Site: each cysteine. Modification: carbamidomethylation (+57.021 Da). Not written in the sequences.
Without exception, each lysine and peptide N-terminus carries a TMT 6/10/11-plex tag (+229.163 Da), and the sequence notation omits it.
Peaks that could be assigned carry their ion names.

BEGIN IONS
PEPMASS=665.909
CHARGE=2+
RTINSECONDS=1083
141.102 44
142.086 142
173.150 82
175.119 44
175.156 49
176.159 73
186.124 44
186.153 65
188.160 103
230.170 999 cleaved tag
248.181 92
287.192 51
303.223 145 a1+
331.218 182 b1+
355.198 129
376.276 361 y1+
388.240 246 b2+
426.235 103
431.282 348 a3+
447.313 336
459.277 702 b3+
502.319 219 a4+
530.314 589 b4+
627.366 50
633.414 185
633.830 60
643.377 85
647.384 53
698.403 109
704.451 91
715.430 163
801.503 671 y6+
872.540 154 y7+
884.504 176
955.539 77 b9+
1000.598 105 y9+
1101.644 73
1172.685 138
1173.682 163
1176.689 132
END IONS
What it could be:
* TGAATGAVPK (95%)
Calculated monoisotopic mass: 1329.8022 Da | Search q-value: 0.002 | Protein match: Armadillo repeat containing, X-linked 2 (Armcx2, A0A8I5ZLU9) | Position in protein: 409-418 | Organism: Rattus norvegicus | Observed mass: 1329.803 Da | Residues the ladder does not order: T5-P9

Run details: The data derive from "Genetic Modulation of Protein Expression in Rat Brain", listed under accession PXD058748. The analysed material came from Rattus norvegicus. Recorded for this sample: material: whole brain. Protease for the digest: trypsin. MS2 spectra: HCD, acquired on Orbitrap Fusion.